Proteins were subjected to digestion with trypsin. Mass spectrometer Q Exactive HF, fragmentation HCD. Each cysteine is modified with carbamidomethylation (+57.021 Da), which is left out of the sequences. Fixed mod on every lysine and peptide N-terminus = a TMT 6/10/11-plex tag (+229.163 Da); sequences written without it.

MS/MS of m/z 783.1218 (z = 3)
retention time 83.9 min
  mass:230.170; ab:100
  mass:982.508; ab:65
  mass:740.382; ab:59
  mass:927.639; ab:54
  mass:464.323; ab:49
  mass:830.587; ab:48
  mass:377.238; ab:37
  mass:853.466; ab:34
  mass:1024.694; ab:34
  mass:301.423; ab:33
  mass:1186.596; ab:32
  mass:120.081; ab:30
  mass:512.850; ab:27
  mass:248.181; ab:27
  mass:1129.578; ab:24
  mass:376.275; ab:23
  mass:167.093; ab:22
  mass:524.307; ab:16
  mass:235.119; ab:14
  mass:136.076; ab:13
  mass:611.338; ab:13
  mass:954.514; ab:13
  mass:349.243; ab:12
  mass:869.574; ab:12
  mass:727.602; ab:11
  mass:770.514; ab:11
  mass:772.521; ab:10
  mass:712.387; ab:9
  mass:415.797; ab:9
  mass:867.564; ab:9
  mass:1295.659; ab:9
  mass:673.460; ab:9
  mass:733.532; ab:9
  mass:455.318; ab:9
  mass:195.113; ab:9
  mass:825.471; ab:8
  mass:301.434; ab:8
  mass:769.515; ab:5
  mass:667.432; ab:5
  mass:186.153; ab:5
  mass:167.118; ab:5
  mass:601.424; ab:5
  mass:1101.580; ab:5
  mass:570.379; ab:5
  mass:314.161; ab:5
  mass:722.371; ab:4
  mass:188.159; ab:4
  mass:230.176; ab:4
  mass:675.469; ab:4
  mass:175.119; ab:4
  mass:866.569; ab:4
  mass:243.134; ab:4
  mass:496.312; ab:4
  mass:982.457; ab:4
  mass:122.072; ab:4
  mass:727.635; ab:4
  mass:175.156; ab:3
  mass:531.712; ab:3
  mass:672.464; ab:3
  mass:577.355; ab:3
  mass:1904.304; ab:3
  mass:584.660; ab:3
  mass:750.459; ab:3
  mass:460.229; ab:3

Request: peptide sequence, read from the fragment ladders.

The uncharged mass of the precursor at m/z 783.1218 (3+) is 2346.344 Da.

y ladder from the C-terminus, baseline water + proton = 19.018:
y1 376.275: +357.257 = K(+229.16)
y2 733.532: +357.257 = K(+229.16)
y3 830.587: +97.055 = P
y4 927.639: +97.052 = P
y5 1024.694: +97.055 = P
The gap from the last y ion to the whole peptide (MH+) is 1322.66, which corresponds to a stretch that the mass alone does not identify

b-ion ladder, read starting at the N-terminus, from a single proton (1.007):
b1 377.238: +376.231 = F with the terminal +229.16
b2 524.307: +147.069 = F
b3 611.338: +87.031 = S
b4 740.382: +129.044 = E
b5 853.466: +113.084 = L/I
b6 982.508: +129.042 = E
b7 1129.578: +147.070 = F
b8 1186.596: +57.018 = G

Given the precursor mass, the b ion at 1186.596 and the y ion at 1024.694 break bonds that are 137.07 apart: H

It matches FFSELEFGHPPPKK, which is 2346.334 Da by calculation. Note that the steps do not separate L from I.

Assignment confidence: 99%
Ion assignments:
mz,ion
120.081,F immonium
167.118,internal PP-28
195.113,internal PP
230.170,cleaved tag
235.119,internal HP
243.134,internal EL
349.243,a(1)
376.275,y(1)
377.238,b(1)
415.797,y(3)^2+
455.318,internal PK
464.323,y(4)^2+
496.312,a(2)
512.850,y(5)^2+
524.307,b(2)
611.338,b(3)
712.387,a(4)
722.371,b(4)-18
733.532,y(2)
740.382,b(4)
825.471,a(5)
830.587,y(3)
853.466,b(5)
927.639,y(4)
954.514,a(6)
982.508,b(6)
1024.694,y(5)
1101.580,a(7)
1129.578,b(7)
1186.596,b(8)